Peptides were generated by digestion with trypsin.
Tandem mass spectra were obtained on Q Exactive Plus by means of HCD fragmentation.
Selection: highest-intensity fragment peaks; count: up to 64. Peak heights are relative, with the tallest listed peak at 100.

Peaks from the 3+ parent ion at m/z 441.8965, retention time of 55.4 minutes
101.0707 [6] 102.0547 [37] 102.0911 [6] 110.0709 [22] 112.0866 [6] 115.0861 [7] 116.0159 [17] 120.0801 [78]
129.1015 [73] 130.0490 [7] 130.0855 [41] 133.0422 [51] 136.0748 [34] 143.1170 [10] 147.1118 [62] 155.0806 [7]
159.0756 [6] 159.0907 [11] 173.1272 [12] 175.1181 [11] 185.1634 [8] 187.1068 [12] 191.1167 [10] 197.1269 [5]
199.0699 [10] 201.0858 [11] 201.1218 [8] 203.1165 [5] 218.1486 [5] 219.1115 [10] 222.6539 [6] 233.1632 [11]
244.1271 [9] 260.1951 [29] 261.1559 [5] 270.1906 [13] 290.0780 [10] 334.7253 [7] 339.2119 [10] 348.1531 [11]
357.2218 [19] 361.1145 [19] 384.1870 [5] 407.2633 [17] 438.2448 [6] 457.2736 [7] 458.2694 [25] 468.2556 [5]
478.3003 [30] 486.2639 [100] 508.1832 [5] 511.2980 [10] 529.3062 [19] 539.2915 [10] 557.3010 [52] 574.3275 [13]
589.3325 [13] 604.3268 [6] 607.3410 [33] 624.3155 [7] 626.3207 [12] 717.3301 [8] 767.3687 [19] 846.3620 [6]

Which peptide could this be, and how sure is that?
RLSEAC(+57.02)EAFLK
Confidence: 99%

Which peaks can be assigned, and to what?
486.2639,b4
120.0801,imm(F)
129.1015,y1-H2O
147.1118,y1
557.3010,b5
133.0422,imm(C(cam))
130.0855,y1-NH3
102.0547,imm(E)
607.3410,y5
478.3003,y4
260.1951,y2
458.2694,a4
357.2218,b3
361.1145,internal EAC(+57.02)
529.3062,a5
767.3687,y6
407.2633,y3
270.1906,b2
589.3325,y5-H2O
173.1272,internal LS-CO
348.1531,internal EAF
201.0858,internal EA
233.1632,internal FL-CO
290.0780,internal C(+57.02)E
219.1115,internal AF
539.2915,b5-H2O
191.1167,internal AF-CO
339.2119,b3-H2O
717.3301,b6
201.1218,internal LS
112.0866,imm(R-NH3)
508.1832,internal C(+57.02)EAF
261.1559,internal FL
384.1870,y6++
468.2556,b4-H2O